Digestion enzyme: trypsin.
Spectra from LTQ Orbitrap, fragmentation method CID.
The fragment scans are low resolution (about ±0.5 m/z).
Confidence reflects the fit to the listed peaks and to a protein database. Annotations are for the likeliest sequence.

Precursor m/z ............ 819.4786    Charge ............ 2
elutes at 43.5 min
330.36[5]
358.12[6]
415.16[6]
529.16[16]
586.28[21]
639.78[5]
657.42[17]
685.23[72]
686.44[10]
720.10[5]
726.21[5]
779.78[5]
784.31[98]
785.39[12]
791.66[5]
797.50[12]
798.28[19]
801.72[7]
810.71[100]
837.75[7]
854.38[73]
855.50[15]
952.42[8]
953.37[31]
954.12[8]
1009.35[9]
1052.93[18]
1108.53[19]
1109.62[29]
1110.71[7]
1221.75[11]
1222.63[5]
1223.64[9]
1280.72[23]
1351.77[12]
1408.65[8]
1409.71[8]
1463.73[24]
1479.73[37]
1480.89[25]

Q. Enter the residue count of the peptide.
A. The peptide is 15 residues long.

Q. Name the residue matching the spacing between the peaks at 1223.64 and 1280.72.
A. The spacing of 57.08 matches glycine (G), whose residue mass is 57.02.

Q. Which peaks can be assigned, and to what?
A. 330.36 = a2; 358.12 = b2; 415.16 = b3; 529.16 = b4; 586.28 = b5; 657.42 = a6; 685.23 = b6; 784.31 = b7; 785.39 = b7 isotope; 810.71 = parent-H2O++; 854.38 = y8; 855.50 = y8 isotope; 952.42 = b9; 953.37 = y9; 1009.35 = b10; 1108.53 = b11; 1109.62 = y11; 1110.71 = y11 isotope; 1221.75 = b12; 1222.63 = b12 isotope; 1223.64 = y12; 1280.72 = y13; 1351.77 = y14; 1463.73 = b14

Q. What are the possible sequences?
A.
1) [+229.1629]-GAGNGVVPAGVILER	firm

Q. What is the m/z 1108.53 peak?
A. Ion b11 is the peak at m/z 1108.53: the first 11 residues (GAGNGVVPAGV), charge 1+.

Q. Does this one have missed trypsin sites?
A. Missed cleavages: none.

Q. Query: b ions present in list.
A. b2, b3, b4, b5, b6, b7, b9, b10, b11, b12 and b14.

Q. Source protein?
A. Mediator of DNA damage checkpoint protein 1 (MDC1, Q14676), residues 277 to 291.